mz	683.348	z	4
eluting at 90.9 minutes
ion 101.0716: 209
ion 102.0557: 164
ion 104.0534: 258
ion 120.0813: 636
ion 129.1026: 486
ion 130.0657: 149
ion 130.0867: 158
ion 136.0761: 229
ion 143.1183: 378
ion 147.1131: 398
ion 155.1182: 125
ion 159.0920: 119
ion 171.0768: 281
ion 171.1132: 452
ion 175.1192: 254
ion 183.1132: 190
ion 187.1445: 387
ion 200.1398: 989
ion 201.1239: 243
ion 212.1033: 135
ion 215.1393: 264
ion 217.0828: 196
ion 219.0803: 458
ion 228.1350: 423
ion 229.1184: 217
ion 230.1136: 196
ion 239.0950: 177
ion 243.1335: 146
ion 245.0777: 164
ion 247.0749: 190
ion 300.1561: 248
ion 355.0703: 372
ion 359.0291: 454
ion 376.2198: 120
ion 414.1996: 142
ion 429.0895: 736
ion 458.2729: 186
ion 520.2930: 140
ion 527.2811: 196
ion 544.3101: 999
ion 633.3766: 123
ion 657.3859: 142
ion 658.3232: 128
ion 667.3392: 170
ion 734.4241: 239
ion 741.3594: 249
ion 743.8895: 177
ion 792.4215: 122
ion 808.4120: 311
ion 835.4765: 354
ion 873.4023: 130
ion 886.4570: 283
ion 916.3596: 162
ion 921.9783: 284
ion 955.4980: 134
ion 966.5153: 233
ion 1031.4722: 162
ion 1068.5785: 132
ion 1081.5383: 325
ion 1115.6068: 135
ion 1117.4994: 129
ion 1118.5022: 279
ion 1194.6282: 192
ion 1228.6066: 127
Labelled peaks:
y1 +K 147.1131
y3 +TQ 376.2198
y5 +PA 544.3101
y10 1115.6068
y13^2+ +ELE 743.8895
y14^2+ +E 808.4120
y16^2+ +GV 886.4570
y17^2+ +A 921.9783
b2 +NI 228.1350
b4 +AD 414.1996
b5 +L 527.2811
b6 +M 658.3232
y1-H2O 129.1026
y1-NH3 130.0867
b7-H2O 741.3594
a2 200.1398
internal IAD 300.1561
Imm-Q 101.0716
Imm-E 102.0557
Imm-M 104.0534
Leading candidate: NIADLMTQAGVEELESENKIPATQK isolated at M+1 [90%]
Calculated mass: 2728.3589 Da
Cleavages seen: 12 of 24
Source protein: Heat shock factor-binding protein 1 (HSBP1, O75506)
Position in protein: 51-75
Protein's organism: Homo sapiens
Neutral mass: 2729.363 Da (M+1 peak)
Order not shown by the fragments: N1-I2, A3-D4, T7-Q8, G10-V11, E13-E15, S16-I20, P21-A22, T23-Q24

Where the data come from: The sample analysed here came from Homo sapiens. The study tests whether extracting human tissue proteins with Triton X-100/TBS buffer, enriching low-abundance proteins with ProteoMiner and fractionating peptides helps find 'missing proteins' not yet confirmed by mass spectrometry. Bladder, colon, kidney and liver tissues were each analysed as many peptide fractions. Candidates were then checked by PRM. The sample: material: bladder tissue; method: LC-MS/MS, Q Exactive HF. Enzymatic digestion was performed using trypsin. Fragment ions were generated by HCD.